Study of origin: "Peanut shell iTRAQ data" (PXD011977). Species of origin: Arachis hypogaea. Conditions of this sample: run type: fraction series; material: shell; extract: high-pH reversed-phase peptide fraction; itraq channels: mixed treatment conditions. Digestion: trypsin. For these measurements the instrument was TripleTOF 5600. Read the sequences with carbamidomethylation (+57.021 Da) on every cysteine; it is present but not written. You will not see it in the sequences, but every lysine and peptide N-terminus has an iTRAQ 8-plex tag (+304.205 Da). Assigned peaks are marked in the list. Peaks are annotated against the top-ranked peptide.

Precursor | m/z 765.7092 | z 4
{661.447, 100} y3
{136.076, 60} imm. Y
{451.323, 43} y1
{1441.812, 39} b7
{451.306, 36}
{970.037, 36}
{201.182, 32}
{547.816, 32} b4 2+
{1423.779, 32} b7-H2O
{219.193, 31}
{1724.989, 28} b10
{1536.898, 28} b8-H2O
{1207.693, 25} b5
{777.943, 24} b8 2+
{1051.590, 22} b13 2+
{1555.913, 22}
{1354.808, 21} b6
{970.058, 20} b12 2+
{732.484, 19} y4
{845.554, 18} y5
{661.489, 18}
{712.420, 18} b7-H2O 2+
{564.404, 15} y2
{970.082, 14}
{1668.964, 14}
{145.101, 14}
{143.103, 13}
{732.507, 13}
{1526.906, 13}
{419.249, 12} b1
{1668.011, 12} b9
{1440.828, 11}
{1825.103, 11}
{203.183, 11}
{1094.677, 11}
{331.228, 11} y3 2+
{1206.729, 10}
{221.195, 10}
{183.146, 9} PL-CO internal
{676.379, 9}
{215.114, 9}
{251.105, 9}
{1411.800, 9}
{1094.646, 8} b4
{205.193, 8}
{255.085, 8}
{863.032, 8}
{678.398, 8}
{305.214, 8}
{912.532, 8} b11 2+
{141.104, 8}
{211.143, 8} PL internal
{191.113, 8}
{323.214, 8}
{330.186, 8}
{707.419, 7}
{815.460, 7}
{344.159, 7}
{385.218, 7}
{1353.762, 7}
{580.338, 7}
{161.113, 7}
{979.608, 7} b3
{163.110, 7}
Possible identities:
- NKQDLFSLLGVDYIIAPLK | 0.99
Modified residues: only the fixed ones
Monoisotopic mass: 3058.8199 Da
Precursor error: -4.0 ppm
Bond coverage: 17 of 18
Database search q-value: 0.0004
Observed mass: 3058.808 Da